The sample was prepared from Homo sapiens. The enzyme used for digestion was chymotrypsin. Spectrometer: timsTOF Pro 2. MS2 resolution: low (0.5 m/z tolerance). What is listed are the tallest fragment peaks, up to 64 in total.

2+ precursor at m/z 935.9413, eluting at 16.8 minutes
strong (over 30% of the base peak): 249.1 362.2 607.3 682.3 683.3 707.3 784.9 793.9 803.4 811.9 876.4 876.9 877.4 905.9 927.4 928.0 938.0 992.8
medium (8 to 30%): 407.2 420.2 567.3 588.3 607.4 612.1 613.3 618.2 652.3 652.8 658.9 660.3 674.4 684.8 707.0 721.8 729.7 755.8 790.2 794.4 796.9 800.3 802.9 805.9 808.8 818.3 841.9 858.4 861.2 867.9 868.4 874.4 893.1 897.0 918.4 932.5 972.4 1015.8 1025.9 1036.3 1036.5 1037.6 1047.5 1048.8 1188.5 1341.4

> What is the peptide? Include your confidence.
* TSSGSANTETTKVTGSLET (firm, 99%)

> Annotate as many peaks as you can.
y(2) 249.1
y(3) 362.2
b(5) 420.2
b(7)-NH3 588.3
y(6) 607.3
b(17)^2 811.9
b(9)-NH3 818.3
y(17)^2 841.9
b(18)^2 or y(18)-H2O^2 876.4
b(10)-H2O or y(9)-NH3 918.4
precursor-H2O^2 927.4
y(10) 1036.5

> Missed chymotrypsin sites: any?
The missed-cleavage count is 1, with no cut after L17.

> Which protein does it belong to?
Non-selective voltage-gated ion channel VDAC1 (VDAC1, P21796), residues 42 to 60.

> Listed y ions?
y2, y3, y6, y10 and y17.